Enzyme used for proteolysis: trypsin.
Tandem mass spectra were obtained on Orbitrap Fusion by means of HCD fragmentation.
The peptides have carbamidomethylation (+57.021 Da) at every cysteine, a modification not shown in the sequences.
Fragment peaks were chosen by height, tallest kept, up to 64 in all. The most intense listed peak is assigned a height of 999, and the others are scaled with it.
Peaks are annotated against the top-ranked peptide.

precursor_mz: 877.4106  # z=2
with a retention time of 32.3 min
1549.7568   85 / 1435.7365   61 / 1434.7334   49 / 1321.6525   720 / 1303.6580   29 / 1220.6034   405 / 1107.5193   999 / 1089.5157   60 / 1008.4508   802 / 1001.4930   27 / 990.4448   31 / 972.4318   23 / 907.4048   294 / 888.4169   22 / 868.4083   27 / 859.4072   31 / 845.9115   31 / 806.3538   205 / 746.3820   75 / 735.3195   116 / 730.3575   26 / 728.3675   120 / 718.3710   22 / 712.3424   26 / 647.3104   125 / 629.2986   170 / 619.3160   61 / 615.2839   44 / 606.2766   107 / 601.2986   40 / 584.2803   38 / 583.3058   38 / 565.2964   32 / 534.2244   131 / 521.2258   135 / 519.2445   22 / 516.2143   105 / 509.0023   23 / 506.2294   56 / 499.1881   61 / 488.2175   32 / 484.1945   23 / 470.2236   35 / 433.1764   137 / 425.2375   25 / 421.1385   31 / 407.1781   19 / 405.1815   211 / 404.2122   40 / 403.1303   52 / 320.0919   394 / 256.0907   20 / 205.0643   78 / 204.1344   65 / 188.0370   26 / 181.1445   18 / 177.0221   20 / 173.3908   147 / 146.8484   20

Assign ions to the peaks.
[(204.1344, "y2"), (205.0643, "b2"), (320.0919, "b3"), (404.2122, "y4"), (405.1815, "a4"), (433.1764, "b4"), (470.2236, "b5-CH4SO"), (506.2294, "a5"), (516.2143, "b5-H2O"), (519.2445, "y5"), (534.2244, "b5"), (583.3058, "b6-CH4SO"), (606.2766, "y6"), (619.3160, "a6"), (629.2986, "b6-H2O"), (647.3104, "b6"), (728.3675, "b7-H2O"), (735.3195, "y7"), (746.3820, "b7"), (806.3538, "y8"), (868.4083, "precursor-H2O(2+)"), (907.4048, "y9"), (990.4448, "y10-H2O"), (1001.4930, "b10-H2O"), (1008.4508, "y10"), (1089.5157, "y11-H2O"), (1107.5193, "y11"), (1220.6034, "y12"), (1303.6580, "y13-H2O"), (1321.6525, "y13"), (1434.7334, "y14"), (1435.7365, "y14 M+1"), (1549.7568, "y15")]

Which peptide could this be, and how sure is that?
{"GM(ox)DITIVTTAESDAQ(deam)GK": "98%"}

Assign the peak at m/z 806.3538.
m/z 806.3538 is assigned as y8, that is, the last 8 residues (AESDAQGK), charge 1+.

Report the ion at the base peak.
It is y11 at m/z 1107.5193: the last 11 residues (VTTAESDAQGK), charge 1+.

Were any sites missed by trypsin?
None were missed.